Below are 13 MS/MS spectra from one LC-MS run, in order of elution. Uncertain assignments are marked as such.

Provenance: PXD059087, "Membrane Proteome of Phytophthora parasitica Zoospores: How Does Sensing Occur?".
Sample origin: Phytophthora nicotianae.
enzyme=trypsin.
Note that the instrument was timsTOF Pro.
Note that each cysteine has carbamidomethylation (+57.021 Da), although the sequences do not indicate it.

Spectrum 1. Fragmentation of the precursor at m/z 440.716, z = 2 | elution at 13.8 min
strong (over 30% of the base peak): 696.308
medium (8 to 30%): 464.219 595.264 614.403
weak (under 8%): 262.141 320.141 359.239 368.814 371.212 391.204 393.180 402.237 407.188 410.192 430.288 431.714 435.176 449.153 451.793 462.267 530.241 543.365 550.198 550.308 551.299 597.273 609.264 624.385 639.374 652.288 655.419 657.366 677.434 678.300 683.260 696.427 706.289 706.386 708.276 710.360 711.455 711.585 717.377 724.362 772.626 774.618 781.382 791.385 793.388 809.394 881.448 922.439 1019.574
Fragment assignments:
ion	m/z
y2	262.141
y3	393.180
prec-H2O++	431.714
int(TMAM)	435.176
int(MAMD)	449.153
y4	464.219
y5	595.264
y6-H2O	678.300
y6	696.308
y7-H2O	791.385
y7	809.394
Candidate: AITMAMDK (high, 99%)
Intensity explained: 65% | Stretches of unproven order: D7-K8

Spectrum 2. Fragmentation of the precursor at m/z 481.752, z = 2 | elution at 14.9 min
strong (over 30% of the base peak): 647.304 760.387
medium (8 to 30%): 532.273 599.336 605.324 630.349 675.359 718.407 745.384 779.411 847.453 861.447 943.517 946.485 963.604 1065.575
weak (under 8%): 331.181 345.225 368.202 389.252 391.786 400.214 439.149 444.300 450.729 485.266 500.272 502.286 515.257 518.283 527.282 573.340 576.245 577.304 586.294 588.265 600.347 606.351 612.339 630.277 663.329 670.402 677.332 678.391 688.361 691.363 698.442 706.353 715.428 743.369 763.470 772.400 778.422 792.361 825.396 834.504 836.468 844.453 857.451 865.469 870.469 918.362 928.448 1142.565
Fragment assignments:
ion	m/z
y4	532.273
y5-NH3	630.277
y5	647.304
y6-NH3	743.369
y6	760.387
y7	861.447
Candidate: TTIDLEDR (medium, 75%)

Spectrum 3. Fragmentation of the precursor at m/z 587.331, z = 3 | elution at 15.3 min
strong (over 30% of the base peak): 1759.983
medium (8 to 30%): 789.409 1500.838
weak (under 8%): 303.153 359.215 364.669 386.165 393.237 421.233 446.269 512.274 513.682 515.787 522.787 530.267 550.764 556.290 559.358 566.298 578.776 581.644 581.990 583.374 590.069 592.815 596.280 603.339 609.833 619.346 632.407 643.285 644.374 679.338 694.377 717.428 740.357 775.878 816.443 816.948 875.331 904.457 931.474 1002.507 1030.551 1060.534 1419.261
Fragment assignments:
ion	m/z
y7++	359.215
y4	446.269
y10++	515.787
y5	559.358
prec-NH3+++	581.644
y14++	694.377
y7	717.428
y16++	816.443
y10	1030.551
y15	1500.838
prec	1759.983
Candidate: KMLGATKPSESALGTIR (fairly high, 90%)
Intensity explained: 70% | Stretches of unproven order: G4-K7, P8-E10, S11-A12, G14-R17

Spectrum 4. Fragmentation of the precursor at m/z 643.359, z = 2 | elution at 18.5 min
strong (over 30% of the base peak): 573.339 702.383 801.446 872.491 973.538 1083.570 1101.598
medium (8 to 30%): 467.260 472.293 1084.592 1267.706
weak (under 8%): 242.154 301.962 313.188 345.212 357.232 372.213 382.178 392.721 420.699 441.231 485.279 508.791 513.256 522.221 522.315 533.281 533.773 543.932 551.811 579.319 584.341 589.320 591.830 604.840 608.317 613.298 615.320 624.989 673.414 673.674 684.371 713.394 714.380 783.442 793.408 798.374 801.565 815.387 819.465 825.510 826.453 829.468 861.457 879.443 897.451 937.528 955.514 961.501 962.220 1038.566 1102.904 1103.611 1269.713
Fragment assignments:
ion	m/z
int(IQ)	242.154
b3	313.188
y7-NH3++	392.721
b5-H2O	467.260
y4	472.293
b5	485.279
y5	573.339
b6	584.341
y6-H2O	684.371
y6	702.383
b7	713.394
y7-H2O	783.442
y7	801.446
y8	872.491
y9-H2O	955.514
y9	973.538
y10-H2O	1083.570
y10-NH3	1084.592
y10	1101.598
Candidate: AIQTAVETTVPR (high, 99%)
Intensity explained: 75% | Stretches of unproven order: A1-I2, T9-R12

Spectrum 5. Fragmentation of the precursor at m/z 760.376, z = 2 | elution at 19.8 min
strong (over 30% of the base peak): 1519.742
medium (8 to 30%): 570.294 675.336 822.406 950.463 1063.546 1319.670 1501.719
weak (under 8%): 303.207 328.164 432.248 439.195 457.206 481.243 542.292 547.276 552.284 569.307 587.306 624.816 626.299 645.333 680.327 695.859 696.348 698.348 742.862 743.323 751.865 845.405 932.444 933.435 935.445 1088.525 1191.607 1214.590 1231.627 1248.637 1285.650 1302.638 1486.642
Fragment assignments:
ion	m/z
y3	303.207
int(AAGQ)	328.164
y4	432.248
b5-H2O	439.195
b5	457.206
y5	547.276
b6-H2O	552.284
b6	570.294
y10-H2O++	587.306
y11++	624.816
y6	675.336
y13++	695.859
b7	698.348
prec-NH3++	751.865
y7	822.406
y8-H2O	932.444
y8-NH3	933.435
y8	950.463
y9	1063.546
b10	1088.525
y10	1191.607
y11	1248.637
y12-NH3	1302.638
y12	1319.670
prec	1519.742
Candidate: EAAGQLQFQDEGVK (high, 99%)
Intensity explained: 89% | Stretches of unproven order: G12-K14

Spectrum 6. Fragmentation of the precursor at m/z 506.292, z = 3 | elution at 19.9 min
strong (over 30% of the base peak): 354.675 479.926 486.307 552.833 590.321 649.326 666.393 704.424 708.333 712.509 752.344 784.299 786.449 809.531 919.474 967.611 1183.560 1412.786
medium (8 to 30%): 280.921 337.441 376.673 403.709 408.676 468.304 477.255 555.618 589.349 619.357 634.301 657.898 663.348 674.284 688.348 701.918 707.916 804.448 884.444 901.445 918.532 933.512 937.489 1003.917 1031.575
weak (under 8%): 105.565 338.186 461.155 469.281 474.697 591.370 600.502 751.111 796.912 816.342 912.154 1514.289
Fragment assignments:
ion	m/z
b7++	354.675
y4-H2O	468.304
y4-NH3	469.281
y4	486.307
y10++	552.833
b6-NH3	634.301
y12-NH3++	657.898
y12++	666.393
y13++	701.918
b7	708.333
y7	809.531
b9-NH3	901.445
y9	967.611
b10	1031.575
Candidate: NAVQHTGPILPITR (fairly high, 90%)
Intensity explained: 38% | Stretches of unproven order: V3-Q4, T6-G7, P8-L10, P11-R14

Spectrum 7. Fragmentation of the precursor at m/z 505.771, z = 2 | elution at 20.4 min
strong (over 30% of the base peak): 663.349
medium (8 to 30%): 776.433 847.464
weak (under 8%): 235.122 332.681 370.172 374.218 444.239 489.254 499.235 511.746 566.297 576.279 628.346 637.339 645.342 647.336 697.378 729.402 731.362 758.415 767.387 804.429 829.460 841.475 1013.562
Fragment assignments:
ion	m/z
int(PGNT)	370.172
y5	566.297
y6-H2O	645.342
y6	663.349
y7-H2O	758.415
y7	776.433
y8-H2O	829.460
y8	847.464
Candidate: YAIPGNTFK (high, 99%)
Intensity explained: 78% | Stretches of unproven order: G5-K9

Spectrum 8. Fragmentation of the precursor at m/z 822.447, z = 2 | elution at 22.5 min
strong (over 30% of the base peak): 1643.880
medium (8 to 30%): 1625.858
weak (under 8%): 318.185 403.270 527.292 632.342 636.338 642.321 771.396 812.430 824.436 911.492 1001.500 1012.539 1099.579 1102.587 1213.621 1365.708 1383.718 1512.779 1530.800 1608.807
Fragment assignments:
ion	m/z
b3	318.185
y4	527.292
b6	632.342
y5	642.321
y7	812.430
y8	911.492
y9	1012.539
y10	1099.579
y11	1213.621
y13-H2O	1365.708
y13	1383.718
y14-H2O	1512.779
y14	1530.800
prec	1643.880
Candidate: IFGINSTVGIDDHKK (high, 99%)
Intensity explained: 82% | Stretches of unproven order: G9-I10, D12-K15

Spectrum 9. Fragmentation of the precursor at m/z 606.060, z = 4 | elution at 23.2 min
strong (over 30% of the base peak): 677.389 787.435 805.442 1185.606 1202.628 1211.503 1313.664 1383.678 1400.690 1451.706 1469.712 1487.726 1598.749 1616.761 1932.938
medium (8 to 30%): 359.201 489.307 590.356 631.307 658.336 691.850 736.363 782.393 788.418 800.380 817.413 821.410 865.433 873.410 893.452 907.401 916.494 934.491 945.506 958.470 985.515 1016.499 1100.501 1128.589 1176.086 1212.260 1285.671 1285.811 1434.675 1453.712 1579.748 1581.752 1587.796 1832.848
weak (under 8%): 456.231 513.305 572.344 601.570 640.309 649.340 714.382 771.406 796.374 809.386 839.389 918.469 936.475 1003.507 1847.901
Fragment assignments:
ion	m/z
y3-NH3	359.201
y4	489.307
y5-H2O	572.344
y5	590.356
y6	677.389
b12-H2O++	691.850
y7-H2O	787.435
y7-NH3	788.418
b14-NH3++	800.380
y7	805.442
b6	821.410
y16-H2O++	865.433
y8-H2O	916.494
y8	934.491
b7	958.470
y9-H2O	1003.507
b9	1128.589
b10	1185.606
a11	1285.671
b11	1313.664
b12-NH3	1383.678
b12	1400.690
b13-H2O	1469.712
b13	1487.726
b14-H2O	1598.749
b14	1616.761
b17	1932.938
Candidate: RPCIFFHGLGQSSEQSTLQTK (high, 99%)
Intensity explained: 67% | Stretches of unproven order: R1-F6, G8-L9, L18-K21

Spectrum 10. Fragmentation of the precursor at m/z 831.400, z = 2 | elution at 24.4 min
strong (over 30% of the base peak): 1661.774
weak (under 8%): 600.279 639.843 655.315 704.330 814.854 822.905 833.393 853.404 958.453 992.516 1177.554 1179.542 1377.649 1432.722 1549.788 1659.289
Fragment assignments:
ion	m/z
b5	600.279
y6	704.330
b8	958.453
y10	1177.554
y12	1377.649
prec	1661.774
Candidate: HFTVDWTAPQSNMK (fairly high, 90%)
Intensity explained: 85% | Stretches of unproven order: H1-F2, T3-V4, W6-A8, P9-K14

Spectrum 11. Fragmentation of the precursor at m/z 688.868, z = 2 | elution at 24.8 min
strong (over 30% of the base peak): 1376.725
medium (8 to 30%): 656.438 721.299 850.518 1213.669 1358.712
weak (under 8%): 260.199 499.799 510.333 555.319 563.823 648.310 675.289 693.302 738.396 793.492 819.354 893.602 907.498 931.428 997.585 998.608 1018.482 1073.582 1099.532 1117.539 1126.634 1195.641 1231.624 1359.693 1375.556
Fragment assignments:
ion	m/z
y2	260.199
int(PLSVL)	510.333
y10++	563.823
y6	656.438
a6	693.302
b6	721.299
y7	793.492
y8	850.518
b8	931.428
y9	997.585
b9	1018.482
b10-H2O	1099.532
b10	1117.539
y10	1126.634
y11-H2O	1195.641
y11	1213.669
prec	1376.725
Candidate: YSEFGHPLSVLK (high, 99%)
Intensity explained: 86% | Stretches of unproven order: P7-L8, L11-K12

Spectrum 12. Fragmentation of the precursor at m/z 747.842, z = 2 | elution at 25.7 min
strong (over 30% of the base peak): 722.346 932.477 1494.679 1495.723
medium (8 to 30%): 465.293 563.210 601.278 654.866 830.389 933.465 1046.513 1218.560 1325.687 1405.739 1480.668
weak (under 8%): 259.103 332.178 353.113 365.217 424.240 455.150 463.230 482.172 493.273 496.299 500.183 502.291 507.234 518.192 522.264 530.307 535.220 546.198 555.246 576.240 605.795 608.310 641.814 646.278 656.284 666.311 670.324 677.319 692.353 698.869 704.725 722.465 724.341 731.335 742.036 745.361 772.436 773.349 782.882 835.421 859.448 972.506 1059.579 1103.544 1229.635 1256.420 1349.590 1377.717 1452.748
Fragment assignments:
ion	m/z
b2-H2O	259.103
a5	535.220
b5	563.210
y11-NH3++	601.278
y6	722.346
b7	773.349
y7	835.421
y8	932.477
y9	1046.513
y10	1103.544
y11	1218.560
prec	1494.679
Candidate: FEDGNPIGNCMIK (high, 99%)
Intensity explained: 44% | Stretches of unproven order: F1-E2, G8-K13

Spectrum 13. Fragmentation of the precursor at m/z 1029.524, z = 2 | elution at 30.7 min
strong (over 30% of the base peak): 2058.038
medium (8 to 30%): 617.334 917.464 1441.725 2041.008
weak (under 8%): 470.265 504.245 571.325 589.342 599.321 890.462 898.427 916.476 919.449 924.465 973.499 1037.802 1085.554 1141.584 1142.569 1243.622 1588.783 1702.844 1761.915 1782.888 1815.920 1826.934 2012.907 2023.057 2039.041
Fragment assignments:
ion	m/z
b4	470.265
b5-H2O	599.321
b5	617.334
b8	916.476
y8	917.464
b9	973.499
y10	1085.554
b11	1141.584
y11	1142.569
y12	1243.622
y14	1441.725
y15	1588.783
y16	1702.844
y17	1815.920
prec	2058.038
Candidate: EILNFPTTGPAPSSEEIQK (fairly high, 90%)
Intensity explained: 84% | Stretches of unproven order: E1-I2, P6-T7, P10-A11, P12-K19